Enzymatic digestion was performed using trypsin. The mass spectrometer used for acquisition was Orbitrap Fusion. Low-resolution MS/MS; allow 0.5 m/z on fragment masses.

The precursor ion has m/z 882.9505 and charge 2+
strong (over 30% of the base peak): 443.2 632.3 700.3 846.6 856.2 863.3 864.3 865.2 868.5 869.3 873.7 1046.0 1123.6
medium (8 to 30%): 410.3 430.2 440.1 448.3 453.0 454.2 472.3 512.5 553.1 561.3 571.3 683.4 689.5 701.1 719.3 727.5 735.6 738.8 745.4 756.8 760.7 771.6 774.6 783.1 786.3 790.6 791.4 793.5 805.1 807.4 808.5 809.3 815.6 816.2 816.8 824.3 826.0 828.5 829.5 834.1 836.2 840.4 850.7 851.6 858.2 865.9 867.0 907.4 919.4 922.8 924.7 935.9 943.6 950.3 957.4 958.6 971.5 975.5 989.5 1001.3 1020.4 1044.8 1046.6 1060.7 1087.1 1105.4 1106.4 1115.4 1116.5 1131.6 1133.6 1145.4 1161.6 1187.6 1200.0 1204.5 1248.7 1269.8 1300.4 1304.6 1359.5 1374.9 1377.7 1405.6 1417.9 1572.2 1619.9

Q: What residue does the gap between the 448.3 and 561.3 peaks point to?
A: The gap amounts to 113.0; the matching residue is leucine or isoleucine (L/I) at residue mass 113.1.

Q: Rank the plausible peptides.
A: DMTLEEAETLALSTLK
Posterior probability: 99%
Lower-ranked matches: n/a

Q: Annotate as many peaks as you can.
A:
- y4, 448.3
- y5, 561.3
- y6, 632.3
- y7, 745.4
- y8, 846.6
- y9, 975.5
- y10, 1046.6
- y12, 1304.6
- y13, 1417.9
- b6, 719.3
- b8, 919.4
- b9, 1020.4
- b10, 1133.6
- b11, 1204.5
- y7-H2O, 727.5
- y9-NH3, 958.6
- b4-H2O, 443.2
- b10-H2O, 1115.4
- parent-H2O++, 873.7
- b10-H2O 13C, 1116.5

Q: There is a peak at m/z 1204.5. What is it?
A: The ion at m/z 1204.5 is b11, corresponding to the first 11 residues (DMTLEEAETLA), charge 1+.